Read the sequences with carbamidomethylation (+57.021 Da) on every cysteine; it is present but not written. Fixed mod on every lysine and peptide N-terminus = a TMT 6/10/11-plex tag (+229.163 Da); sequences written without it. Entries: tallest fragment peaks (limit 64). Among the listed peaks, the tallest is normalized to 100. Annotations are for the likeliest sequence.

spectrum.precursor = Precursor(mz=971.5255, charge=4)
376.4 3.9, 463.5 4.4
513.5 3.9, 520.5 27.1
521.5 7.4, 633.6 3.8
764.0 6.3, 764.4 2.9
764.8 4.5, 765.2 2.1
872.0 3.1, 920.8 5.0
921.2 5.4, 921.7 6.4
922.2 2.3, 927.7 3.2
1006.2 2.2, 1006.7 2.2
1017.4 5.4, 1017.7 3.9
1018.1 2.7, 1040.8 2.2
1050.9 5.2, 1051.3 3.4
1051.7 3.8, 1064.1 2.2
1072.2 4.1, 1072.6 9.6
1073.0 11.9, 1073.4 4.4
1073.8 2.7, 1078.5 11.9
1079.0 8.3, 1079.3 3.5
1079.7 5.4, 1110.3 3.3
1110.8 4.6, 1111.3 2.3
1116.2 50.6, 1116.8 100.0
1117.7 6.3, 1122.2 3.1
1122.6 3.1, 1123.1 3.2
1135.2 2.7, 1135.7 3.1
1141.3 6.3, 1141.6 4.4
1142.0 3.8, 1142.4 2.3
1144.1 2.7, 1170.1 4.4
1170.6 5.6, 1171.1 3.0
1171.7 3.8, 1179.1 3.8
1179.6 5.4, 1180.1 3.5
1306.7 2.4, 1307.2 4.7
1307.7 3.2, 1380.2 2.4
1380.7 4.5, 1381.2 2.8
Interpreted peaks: 520.5 y(3) +GSK, 1179.1 y(17)(2+), 513.5 b(3) +LGI, 1040.8 b(8), 521.5 y(3) 13C
Top hit: LGIPMSVLMGANIANEVADEKFCETTIGSK
Estimated confidence: 0.90
Competing matches: none
Modified residues: only the fixed ones
Calculated monoisotopic mass: 3882.0550 Da
Bond coverage: 4 of 29
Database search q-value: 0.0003
Taxon: Bos taurus
Observed mass: 3882.073 Da

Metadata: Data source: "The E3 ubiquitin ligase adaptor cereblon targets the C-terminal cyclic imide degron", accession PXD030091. Species in the dataset: Homo sapiens and Bos taurus. Sample details: material: eye lens; extract: tryptic peptides, high-pH reversed-phase fraction; fraction: 4. Proteins were proteolysed with trypsin. Instrument = Orbitrap Fusion Lumos; fragmentation = CID. Expect fragment mass errors of up to 0.5 m/z.